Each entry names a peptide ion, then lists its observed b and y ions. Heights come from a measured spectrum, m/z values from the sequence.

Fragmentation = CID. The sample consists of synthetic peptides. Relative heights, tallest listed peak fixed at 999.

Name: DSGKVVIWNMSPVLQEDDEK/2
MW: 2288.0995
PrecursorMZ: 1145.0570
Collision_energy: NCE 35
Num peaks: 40
388.183 59 b4
391.182 49 y3
487.251 190 b5
506.209 77 y4
580.278 1 y10²⁺
586.320 262 b6
609.303 6 b11²⁺
635.252 134 y5
699.404 375 b7
707.363 4 b13²⁺
763.310 132 y6
827.935 8 b15²⁺
852.401 15 y14²⁺
876.395 374 y7
885.483 282 b8
892.456 11 b16²⁺
949.969 15 b17²⁺
951.469 10 y16²⁺
975.463 46 y8
999.526 140 b9
1007.483 24 b18²⁺
1015.517 140 y17²⁺
1044.027 66 y18²⁺
1072.516 956 y9
1087.544 682 y19²⁺
1130.566 176 b10
1159.548 548 y10
1217.598 239 b11
1290.588 355 y11
1314.651 21 b12
1404.631 677 y12
1413.719 147 b13
1526.804 120 b14
1590.710 999 y13
1654.862 73 b15
1703.795 499 y14
1783.905 56 b16
1802.863 276 y15
1898.932 80 b17
1901.931 78 y16

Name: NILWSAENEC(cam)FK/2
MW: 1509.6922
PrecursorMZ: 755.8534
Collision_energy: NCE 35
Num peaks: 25
228.134 95 b2
294.181 38 y2
341.218 441 b3
413.674 5 y6²⁺
449.192 1 y7²⁺
454.212 142 y3
492.708 3 y8²⁺
527.298 318 b4
583.254 117 y4
585.748 33 y9²⁺
614.330 131 b5
642.290 510 y10²⁺
685.367 87 b6
697.297 197 y5
814.409 80 b7
826.340 276 y6
897.377 312 y7
928.452 51 b8
984.409 999 y8
1057.495 98 b9
1170.488 780 y9
1217.526 45 b10
1283.573 414 y10
1364.594 69 b11
1396.657 1 y11

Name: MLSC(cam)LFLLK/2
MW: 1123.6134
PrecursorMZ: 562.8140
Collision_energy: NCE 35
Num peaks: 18
245.132 192 b2
260.197 32 y2
317.220 2 y5²⁺
332.164 30 b3
373.281 61 y3
397.236 3 y6²⁺
440.752 61 y7²⁺
492.194 14 b4
497.294 22 y8²⁺
520.349 82 y4
605.279 38 b5
633.433 36 y5
752.347 31 b6
793.464 77 y6
865.431 50 b7
880.496 999 y7
978.515 88 b8
993.580 91 y8

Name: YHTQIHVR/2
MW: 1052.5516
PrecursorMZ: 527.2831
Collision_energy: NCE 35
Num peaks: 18
175.119 45 y1
274.187 54 y2
301.130 824 b2
322.164 1 b5²⁺
377.222 14 y6²⁺
390.693 2 b6²⁺
402.177 94 b3
411.246 140 y3
440.227 2 b7²⁺
445.751 192 y7²⁺
524.330 4 y4
530.236 2 b4
643.320 69 b5
652.389 293 y5
753.437 999 y6
780.379 43 b6
879.447 69 b7
890.495 5 y7

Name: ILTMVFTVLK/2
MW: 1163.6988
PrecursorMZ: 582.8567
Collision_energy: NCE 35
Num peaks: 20
227.175 200 b2
260.197 24 y2
304.194 2 y5²⁺
328.223 72 b3
359.265 30 y3
419.249 2 y7²⁺
459.264 36 b4
460.313 154 y4
469.773 83 y8²⁺
526.315 22 y9²⁺
558.332 103 b5
607.381 170 y5
705.400 62 b6
706.450 184 y6
806.448 18 b7
837.490 146 y7
905.516 27 b8
938.538 999 y8
1018.601 39 b9
1051.622 30 y9